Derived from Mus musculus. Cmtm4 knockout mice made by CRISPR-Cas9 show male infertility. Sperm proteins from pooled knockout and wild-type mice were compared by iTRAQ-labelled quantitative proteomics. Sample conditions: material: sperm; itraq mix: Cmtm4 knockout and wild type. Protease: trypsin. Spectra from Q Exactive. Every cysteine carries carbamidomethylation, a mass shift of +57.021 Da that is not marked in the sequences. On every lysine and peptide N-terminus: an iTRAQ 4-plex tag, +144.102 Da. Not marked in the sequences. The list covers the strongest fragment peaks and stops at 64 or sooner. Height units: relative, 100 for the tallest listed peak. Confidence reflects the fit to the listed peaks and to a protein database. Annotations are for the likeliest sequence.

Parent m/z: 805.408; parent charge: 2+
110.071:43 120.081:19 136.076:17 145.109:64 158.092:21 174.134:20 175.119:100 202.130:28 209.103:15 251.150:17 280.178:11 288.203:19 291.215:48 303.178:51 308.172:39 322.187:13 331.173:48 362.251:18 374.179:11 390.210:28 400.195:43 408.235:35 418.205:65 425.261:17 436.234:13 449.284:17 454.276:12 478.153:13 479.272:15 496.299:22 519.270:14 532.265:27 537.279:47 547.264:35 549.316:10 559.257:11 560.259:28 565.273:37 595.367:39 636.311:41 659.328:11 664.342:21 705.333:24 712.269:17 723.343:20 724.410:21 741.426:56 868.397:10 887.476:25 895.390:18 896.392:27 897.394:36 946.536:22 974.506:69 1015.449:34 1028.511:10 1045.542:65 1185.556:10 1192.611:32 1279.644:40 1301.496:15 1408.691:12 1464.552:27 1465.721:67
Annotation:
175.119 → y1 +R
288.203 → y2 +L
425.261 → y3 +H
496.299 → y4 +A
595.367 → y5 +V
724.410 → y6 +E
887.476 → y7 +Y
974.506 → y8 +S
1045.542 → y9 +A
1192.611 → y10 +F
1279.644 → y11 +S
1408.691 → y12 +E
202.130 → b1 +G
331.173 → b2 +E
418.205 → b3 +S
565.273 → b4 +F
636.311 → b5 +A
723.343 → b6 +S
1015.449 → b8 +YE
1185.556 → b10 +VA
158.092 → y1-NH3
408.235 → y3-NH3
479.272 → y4-NH3
1028.511 → y9-NH3
400.195 → b3-H2O
547.264 → b4-H2O
705.333 → b6-H2O
868.397 → b7-H2O
174.134 → a1
303.178 → a2
390.210 → a3
537.279 → a4
209.103 → int. AH
251.150 → int. HL
308.172 → int. VAH
322.187 → int. AHL
110.071 → Imm-H
120.081 → Imm-F
136.076 → Imm-Y
145.109 → intact tag
ID: GESFASYEVAHLR
Probability correct: 99%
Modifications: only the fixed ones
Monoisotopic mass: 1608.8018 Da
Matched intensity: 70%
Bond coverage: 12 of 12
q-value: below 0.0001
Protein: Coiled-coil domain-containing protein 63 (Ccdc63, Q8CDV6)
Taxon: Mus musculus
Measured neutral mass: 1608.801 Da